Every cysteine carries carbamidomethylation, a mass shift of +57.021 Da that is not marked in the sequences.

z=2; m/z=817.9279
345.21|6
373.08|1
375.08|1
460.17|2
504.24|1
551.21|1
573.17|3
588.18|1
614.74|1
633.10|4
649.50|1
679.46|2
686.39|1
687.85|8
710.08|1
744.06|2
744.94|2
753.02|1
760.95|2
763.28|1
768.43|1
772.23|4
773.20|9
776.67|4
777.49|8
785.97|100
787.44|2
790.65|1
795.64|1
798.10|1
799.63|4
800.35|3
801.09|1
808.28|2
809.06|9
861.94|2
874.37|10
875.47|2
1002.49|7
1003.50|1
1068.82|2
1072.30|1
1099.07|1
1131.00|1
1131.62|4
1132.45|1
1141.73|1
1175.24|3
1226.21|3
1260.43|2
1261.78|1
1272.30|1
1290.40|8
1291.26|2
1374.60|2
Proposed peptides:
1. M[+15.9949]LNEEKTSLLDAVR (confidence 99%)
Precursor mass error: +4.1 ppm | Matched intensity: 32% | Organism: Trichococcus patagoniensis | Stretches of unproven order: M1-L2, N3-E4, S8-L9, A12-R14
Annotated peaks: 874.37 (y8); 809.06 (prec-H2O²⁺); 773.20 (y7); 1290.40 (b11); 687.85 (y12²⁺); 1002.49 (y9); 345.21 (y3); 1131.62 (y10); 633.10 (b5); 1175.24 (b10); 573.17 (y5); 1374.60 (y12); 744.06 (b6-NH3); 875.47 (y8+i); 1291.26 (b11+i); 1132.45 (y10+i); 1003.50 (y9+i)

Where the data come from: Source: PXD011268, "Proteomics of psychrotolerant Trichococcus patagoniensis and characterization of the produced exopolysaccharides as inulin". The sample derives from Trichococcus patagoniensis. The sample: strain: DSM 18806T; material: cells; treatment: growth at 0 °C; extract: French press lysate, in-gel tryptic digest; fraction: gel slice b. Proteins were cut into peptides with trypsin. The mass spectrometer used was LTQ Orbitrap, with CID as the fragmentation method. Fragment tolerance: 0.5 m/z.